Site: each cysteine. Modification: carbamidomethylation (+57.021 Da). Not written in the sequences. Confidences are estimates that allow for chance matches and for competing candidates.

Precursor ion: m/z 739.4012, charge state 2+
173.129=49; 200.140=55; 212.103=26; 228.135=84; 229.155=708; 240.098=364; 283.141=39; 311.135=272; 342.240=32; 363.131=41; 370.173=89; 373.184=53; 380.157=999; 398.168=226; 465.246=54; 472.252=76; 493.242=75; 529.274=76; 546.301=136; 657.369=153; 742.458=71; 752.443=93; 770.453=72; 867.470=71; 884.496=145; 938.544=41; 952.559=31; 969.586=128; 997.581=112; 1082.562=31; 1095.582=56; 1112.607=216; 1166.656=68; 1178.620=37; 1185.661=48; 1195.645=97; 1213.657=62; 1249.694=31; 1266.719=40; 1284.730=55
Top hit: RSEVGKINLDTVF, confident
Mods: none
Formula: C65H108N18O21
Calculated mass: 1476.7936 Da
Error: -3.9 ppm
Share of listed intensity explained: 30%
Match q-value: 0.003
Taxon: Caenorhabditis elegans
Termini: one end was not made by the enzyme
Residues whose order the peaks leave open: R1-E3, V12-F13
Annotated peaks: 373.184 b3; 472.252 b4; 529.274 b5; 657.369 b6; 770.453 b7; 884.496 b8; 997.581 b9; 1112.607 b10; 1213.657 b11; 752.443 b7-H2O; 867.470 b8-NH3; 1095.582 b10-NH3; 1195.645 b11-H2O; 742.458 a7; 969.586 a9; 1185.661 a11

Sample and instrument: The sample was sourced from Caenorhabditis elegans. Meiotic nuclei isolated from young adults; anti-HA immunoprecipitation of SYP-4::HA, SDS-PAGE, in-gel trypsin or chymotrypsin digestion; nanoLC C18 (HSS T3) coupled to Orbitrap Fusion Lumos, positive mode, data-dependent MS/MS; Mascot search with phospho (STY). Sample conditions: strain: syp-4::ha(ie29); gfp::cosa-1(meIs8); genotype: HA-tagged SYP-4, GFP-tagged COSA-1; material: meiotic nuclei from germline; time: young adult (48 hours after L1); medium: peptone-enriched nematode growth medium with E. coli OP50; treatment: bait: anti-HA antibody (SYP-4::HA); extract: anti-HA immunoprecipitation, in-gel digestion. Digest: chymotrypsin.